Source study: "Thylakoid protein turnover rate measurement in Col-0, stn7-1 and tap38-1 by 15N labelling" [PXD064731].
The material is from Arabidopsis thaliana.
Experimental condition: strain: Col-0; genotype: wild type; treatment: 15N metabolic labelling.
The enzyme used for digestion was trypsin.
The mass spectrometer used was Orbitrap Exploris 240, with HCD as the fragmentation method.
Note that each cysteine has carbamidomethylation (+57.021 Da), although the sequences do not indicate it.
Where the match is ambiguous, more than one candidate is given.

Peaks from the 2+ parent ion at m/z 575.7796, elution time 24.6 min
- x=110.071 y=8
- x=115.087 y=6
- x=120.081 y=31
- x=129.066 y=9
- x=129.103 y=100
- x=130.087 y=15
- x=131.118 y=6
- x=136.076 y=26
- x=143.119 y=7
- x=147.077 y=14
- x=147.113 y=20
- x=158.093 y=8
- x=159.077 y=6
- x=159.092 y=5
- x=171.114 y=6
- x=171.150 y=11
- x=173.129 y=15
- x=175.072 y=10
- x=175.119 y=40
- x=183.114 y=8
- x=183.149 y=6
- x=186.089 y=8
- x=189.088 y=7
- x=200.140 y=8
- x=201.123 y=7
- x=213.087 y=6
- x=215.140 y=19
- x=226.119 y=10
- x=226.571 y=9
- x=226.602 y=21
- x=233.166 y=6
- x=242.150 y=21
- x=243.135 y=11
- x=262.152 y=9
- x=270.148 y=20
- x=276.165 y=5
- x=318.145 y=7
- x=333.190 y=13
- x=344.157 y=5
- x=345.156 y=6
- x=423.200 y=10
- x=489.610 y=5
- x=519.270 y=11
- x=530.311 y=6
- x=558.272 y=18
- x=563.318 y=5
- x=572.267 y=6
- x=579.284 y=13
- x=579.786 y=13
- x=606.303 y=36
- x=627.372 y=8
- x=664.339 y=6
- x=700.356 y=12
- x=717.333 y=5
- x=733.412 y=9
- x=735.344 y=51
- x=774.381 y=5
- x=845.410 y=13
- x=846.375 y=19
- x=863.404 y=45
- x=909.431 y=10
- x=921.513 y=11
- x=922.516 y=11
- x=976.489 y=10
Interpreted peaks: y(6) (735.344); y(7) (863.404); y(1) (175.119); y(5) (606.303); b(3)-H2O (270.148); y(7)-NH3 (846.375); a(2) (147.077); y(3) (333.190); y(4) (519.270); y(7)-H2O(2+) (423.200); y(8) (976.489); b(2) (175.072); y(2) (262.152); y(1)-NH3 (158.093); internal-SWA (345.156); Imm-W (159.092); y(6)-H2O (717.333)
Proposed peptide: SSLQESWASR
ID confidence: 99%
Competing matches: none
PTMs: none
Elemental formula: C48H75N15O18
Mass error: +2.8 ppm
Share of listed intensity explained: 35%
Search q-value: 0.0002
Order not shown by the fragments: none